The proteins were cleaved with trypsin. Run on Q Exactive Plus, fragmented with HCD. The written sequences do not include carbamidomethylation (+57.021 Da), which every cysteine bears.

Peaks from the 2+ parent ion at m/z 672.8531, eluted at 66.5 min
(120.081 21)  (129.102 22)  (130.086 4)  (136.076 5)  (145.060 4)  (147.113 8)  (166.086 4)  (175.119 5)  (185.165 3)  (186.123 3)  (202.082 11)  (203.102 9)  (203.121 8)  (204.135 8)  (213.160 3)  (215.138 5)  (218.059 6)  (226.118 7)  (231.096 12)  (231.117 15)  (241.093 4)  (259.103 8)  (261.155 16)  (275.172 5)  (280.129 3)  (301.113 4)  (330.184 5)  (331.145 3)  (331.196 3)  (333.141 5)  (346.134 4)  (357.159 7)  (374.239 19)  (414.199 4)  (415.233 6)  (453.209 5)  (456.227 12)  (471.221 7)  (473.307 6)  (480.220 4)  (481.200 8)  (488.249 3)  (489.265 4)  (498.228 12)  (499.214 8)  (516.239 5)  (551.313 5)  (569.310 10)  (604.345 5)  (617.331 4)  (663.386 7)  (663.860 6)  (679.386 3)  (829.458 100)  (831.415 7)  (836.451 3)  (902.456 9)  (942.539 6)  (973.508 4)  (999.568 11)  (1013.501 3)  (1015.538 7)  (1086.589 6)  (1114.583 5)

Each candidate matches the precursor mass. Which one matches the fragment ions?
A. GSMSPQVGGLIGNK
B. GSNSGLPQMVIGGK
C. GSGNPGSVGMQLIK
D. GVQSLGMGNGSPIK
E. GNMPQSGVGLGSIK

Candidate B: GSNSGLPQMVIGGK. Matched b and y ions stand at 3 for A, 15 for B, 3 for C, 2 for D and 1 for E.

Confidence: 99%
Fragment assignments: 147.113 -> y1 +K | 204.135 -> y2 +G | 261.155 -> y3 +G | 374.239 -> y4 +I | 473.307 -> y5 +V | 604.345 -> y6 +M | 829.458 -> y8 +PQ | 415.233 -> y8²⁺ | 942.539 -> y9 +L | 999.568 -> y10 +G | 1086.589 -> y11 +S | 145.060 -> b2 +GS | 259.103 -> b3 +N | 346.134 -> b4 +S | 516.239 -> b6 +GL | 129.102 -> y1-H2O | 130.086 -> y1-NH3 | 186.123 -> y2-H2O | 241.093 -> b3-H2O | 498.228 -> b6-H2O | 499.214 -> b6-NH3 | 488.249 -> a6 | 185.165 -> int. VI-CO | 202.082 -> int. SN | 203.121 -> int. MV-CO | 213.160 -> int. VI | 226.118 -> int. PQ | 231.117 -> int. MV | 357.159 -> int. PQM | 456.227 -> int. PQMV | 569.310 -> int. PQMVI